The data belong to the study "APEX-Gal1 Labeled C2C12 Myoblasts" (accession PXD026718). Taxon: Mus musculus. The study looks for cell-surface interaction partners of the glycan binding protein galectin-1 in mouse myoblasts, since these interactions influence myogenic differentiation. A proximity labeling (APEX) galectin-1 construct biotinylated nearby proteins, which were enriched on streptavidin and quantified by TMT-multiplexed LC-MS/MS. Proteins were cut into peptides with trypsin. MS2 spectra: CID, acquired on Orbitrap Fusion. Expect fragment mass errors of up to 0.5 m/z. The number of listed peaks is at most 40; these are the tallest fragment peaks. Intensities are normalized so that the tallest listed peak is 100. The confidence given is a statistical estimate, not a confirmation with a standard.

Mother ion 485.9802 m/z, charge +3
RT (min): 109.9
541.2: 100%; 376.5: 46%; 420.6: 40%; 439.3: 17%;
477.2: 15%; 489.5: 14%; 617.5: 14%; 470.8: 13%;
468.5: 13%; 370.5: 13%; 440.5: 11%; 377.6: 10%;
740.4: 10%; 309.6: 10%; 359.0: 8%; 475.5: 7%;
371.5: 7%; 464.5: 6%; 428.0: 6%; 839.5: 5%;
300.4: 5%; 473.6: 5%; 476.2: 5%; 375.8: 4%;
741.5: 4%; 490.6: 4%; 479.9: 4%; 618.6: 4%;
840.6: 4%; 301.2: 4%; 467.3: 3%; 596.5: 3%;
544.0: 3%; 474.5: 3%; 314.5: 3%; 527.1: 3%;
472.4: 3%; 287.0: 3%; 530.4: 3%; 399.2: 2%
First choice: RLPYPLVQIK(+229.16) (0.98)
Modifications: a TMT 6/10/11-plex tag on K10
Elemental formula: C67[13C]4H119N16[15N]O15
Backbone bonds with an ion: 5 of 9
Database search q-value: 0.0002
Protein match: Cadherin-15 (Cdh15, P33146)
Protein positions: 59-68
Measured neutral mass: 1454.919 Da
Stretches of unproven order: R1-Y4, P5-L6
Matched peaks:
- y3++, 309.6
- y4++, 359.0
- b6++, 370.5
- y1+, 376.5
- y1+ iso1, 377.6
- b7++, 420.6
- y2+, 489.5
- y2+ iso1, 490.6
- b4+, 530.4
- b9++, 541.2
- y3+, 617.5
- y3+ iso1, 618.6
- b6+, 740.4
- b6+ iso1, 741.5
- b7+, 839.5
- b7+ iso1, 840.6